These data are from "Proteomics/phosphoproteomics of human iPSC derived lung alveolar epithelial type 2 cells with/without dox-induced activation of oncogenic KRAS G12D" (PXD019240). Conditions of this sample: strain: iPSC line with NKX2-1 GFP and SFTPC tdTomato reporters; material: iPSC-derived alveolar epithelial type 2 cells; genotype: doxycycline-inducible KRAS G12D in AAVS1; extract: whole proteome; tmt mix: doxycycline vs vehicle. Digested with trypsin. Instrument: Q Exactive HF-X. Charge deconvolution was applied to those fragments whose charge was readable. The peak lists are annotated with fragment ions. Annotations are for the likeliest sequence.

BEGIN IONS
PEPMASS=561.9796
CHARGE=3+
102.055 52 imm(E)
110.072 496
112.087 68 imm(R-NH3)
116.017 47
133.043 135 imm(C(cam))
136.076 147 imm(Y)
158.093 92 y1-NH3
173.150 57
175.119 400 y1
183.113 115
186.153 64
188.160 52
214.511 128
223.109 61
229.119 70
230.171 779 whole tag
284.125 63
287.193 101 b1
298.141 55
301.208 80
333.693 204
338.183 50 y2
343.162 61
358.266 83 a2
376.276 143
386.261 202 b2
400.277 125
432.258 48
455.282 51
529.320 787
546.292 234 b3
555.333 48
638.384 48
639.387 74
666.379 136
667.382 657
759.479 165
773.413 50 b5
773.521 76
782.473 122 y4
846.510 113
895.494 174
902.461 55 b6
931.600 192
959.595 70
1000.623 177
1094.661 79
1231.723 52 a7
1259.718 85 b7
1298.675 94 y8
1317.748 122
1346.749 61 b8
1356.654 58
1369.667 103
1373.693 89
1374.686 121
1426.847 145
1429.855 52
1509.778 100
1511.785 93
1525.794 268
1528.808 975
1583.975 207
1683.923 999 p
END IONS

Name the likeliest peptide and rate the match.
(tmt)-GVC(cam)LNEK(tmt)SYR
Conf.: 99%

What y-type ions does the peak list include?
y1, y2, y4 and y8.

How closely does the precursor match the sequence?
Calculation gives m/z 561.9799, hence an error of -0.6 ppm.

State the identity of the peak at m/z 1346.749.
At m/z 1346.749 the ion is b8, which denotes the first 8 residues (GVCLNEKS), charge 1+.

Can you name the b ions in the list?
b1, b2, b3, b5, b6, b7 and b8.